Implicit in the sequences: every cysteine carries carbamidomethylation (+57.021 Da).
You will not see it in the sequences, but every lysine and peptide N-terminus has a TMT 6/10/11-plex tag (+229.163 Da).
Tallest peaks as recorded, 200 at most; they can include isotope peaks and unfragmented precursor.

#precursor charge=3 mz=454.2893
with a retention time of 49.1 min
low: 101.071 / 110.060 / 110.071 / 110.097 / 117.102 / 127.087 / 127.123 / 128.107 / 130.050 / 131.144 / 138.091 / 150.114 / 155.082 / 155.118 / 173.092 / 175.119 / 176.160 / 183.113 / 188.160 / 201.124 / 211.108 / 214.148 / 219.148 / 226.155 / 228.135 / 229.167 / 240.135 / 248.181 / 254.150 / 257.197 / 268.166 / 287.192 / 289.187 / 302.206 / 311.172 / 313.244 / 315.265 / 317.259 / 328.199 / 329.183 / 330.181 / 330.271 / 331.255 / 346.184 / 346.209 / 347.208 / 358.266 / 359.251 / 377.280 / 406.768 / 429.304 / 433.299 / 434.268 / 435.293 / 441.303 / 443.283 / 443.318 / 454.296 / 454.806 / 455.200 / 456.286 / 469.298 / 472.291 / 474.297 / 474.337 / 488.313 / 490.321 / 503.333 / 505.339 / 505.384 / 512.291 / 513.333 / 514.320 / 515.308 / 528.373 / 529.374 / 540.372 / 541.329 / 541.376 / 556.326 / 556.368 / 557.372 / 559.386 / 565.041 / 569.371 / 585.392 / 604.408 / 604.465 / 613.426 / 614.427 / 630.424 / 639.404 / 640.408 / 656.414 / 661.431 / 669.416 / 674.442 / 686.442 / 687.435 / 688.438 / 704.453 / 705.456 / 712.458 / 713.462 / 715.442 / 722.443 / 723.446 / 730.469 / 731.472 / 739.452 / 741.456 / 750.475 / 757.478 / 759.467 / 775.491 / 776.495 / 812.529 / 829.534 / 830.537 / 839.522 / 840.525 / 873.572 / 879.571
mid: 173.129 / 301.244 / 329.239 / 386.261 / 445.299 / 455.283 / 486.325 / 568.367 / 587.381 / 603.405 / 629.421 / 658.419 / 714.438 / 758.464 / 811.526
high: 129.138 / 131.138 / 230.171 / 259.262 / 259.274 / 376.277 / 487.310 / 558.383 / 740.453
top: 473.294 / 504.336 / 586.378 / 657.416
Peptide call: VGSLATVQK, high, 99%
Mass error: -2.3 ppm
Share of listed intensity explained: 81%
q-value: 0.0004
Protein's organism: Bacillus subtilis
Order not shown by the fragments: none
Ion assignments: 504.336 y2, 586.378 b4, 473.294 b3, 657.416 b5, 376.277 y1, 740.453 b6-H2O, 487.310 y2-NH3, 558.383 a4, 230.171 intact tag, 129.138 tag reporter, 131.138 tag reporter, 758.464 b6, 603.405 y3, 445.299 a3, 486.325 y2-H2O, 386.261 b2, 329.239 b1, 173.129 int SL-CO, 568.367 b4-H2O, 629.421 a5, 587.381 b4 iso1, 658.419 b5 iso1, 301.244 a1, 730.469 a6, 741.456 b6-H2O iso1, 704.453 y4, 505.339 y2 iso1, 474.297 b3 iso1, 488.313 y2-NH3 iso1, 759.467 b6 iso1, 155.082 int AT-H2O, 559.386 a4 iso1, 101.071 imm(Q), 183.113 int SL-H2O, 604.408 y3 iso1, 131.144 tag reporter, 201.124 int SL, 377.280 y1 iso1, 173.092 int AT, 127.123 tag reporter, 585.392 y3-H2O, 731.472 a6 iso1, 630.424 a5 iso1, 359.251 y1-NH3, 705.456 y4 iso1, 358.266 a2, 228.135 int VQ, 329.183 int TVQ, 686.442 y4-H2O, 757.478 y5-H2O, 311.172 int TVQ-H2O, 839.522 b7-H2O, 639.404 b5-H2O, 775.491 y5, 569.371 b4-H2O iso1, 840.525 b7-H2O iso1, 302.206 y3²⁺, 776.495 y5 iso1, 640.408 b5-H2O iso1

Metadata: The sample was obtained from Bacillus subtilis PY79. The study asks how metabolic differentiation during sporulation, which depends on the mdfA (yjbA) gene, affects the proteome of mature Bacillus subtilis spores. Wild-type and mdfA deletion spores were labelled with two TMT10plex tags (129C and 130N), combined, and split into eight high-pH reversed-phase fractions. Experimental condition: strain: PY79; material: mature spores; extract: high pH reversed-phase peptide fraction; fraction: 7. Peptides were produced with trypsin as the protease. The instrument used was Orbitrap Fusion.